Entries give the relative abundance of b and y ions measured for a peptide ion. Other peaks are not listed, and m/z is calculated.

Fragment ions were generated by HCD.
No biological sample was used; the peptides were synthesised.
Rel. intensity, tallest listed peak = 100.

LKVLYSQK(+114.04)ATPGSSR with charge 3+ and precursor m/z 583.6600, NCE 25
136.073 2 Y immonium
175.119 1 y1
242.186 19 b2
252.132 22 y5(2+)
262.151 1 y2
302.656 5 y6(2+)
341.255 11 b3
406.204 5 y4
454.339 8 b4
459.244 7 y8(2+)
503.257 100 y5
523.273 3 y9(2+)
537.819 7 b8(2+)
566.789 16 y10(2+)
573.338 10 b9(2+)
604.305 34 y6
617.402 15 b5
623.861 25 b10(2+)
648.321 17 y11(2+)
672.388 1 b11(2+)
675.342 26 y7
704.434 3 b6
704.863 16 y12(2+)
754.397 34 y13(2+)
818.444 5 y14(2+)
832.493 5 b7
917.480 5 y8
1045.538 1 y9
1074.631 1 b8
1132.571 2 y10
1145.668 4 b9
1246.715 3 b10

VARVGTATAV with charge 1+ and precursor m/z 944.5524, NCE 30
171.113 3 b2
327.214 19 b3
426.282 4 b4
584.352 3 b6
655.389 4 b7
756.436 6 b8
774.447 8 y8
827.473 13 b9
845.484 100 y9

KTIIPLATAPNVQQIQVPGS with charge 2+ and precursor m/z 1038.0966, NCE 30
230.150 2 b2
260.124 100 y3
343.234 6 b3
359.193 17 y4
456.318 51 b4
487.251 3 y5
553.371 1 b5
560.840 3 b11(2+)
610.374 8 b12(2+)
666.455 7 b6
674.403 9 b13(2+)
737.492 12 b7
738.433 35 b14(2+)
794.975 17 b15(2+)
838.540 13 b8
859.004 7 b16(2+)
908.538 16 b17(2+)
909.577 29 b9
1120.672 6 b11
1166.616 2 y11
1219.741 15 b12
1347.799 9 b13
1475.858 2 b14

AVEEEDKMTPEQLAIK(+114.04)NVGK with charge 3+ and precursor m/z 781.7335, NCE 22
147.113 13 y1
171.113 32 b2
204.134 25 y2
300.155 9 b3
386.737 18 y6(2+)
417.246 32 y4
422.256 18 y7(2+)
429.198 11 b4
478.798 24 y8(2+)
542.827 14 y9(2+)
655.875 94 y11(2+)
659.383 65 y5
694.306 84 b12(2+)
706.399 9 y12(2+)
750.848 88 b13(2+)
786.367 78 b14(2+)
842.909 12 b15(2+)
843.505 100 y7
893.480 30 y15(2+)
956.589 38 y8
958.001 32 y16(2+)
963.977 21 b16(2+)
1020.999 12 b17(2+)
1022.523 50 y17(2+)
1033.451 87 b9
1070.533 26 b18(2+)
1084.647 18 y9
1087.044 99 y18(2+)
1259.546 19 b11
1387.605 13 b12

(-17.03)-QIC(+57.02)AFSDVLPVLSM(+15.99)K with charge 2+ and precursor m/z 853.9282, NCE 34
147.113 3 y1
225.123 4 b2
294.148 25 y2
381.180 29 y3
385.154 100 b3
456.191 80 b4
494.264 21 y4
593.333 2 y5
603.260 26 b5
690.385 57 y6
803.470 16 y7
805.319 4 b7
902.538 6 y8
904.387 2 b8
1017.565 6 y9
1104.597 17 y10
1251.665 6 y11
1322.702 1 y12

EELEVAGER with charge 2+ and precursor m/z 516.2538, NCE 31
175.119 13 y1
216.614 1 y4(2+)
259.092 33 b2
304.162 3 y2
361.183 35 y3
372.177 6 b3
387.211 1 y7(2+)
432.220 100 y4
501.219 3 b4
531.289 99 y5
660.331 71 y6
773.415 55 y7
902.458 3 y8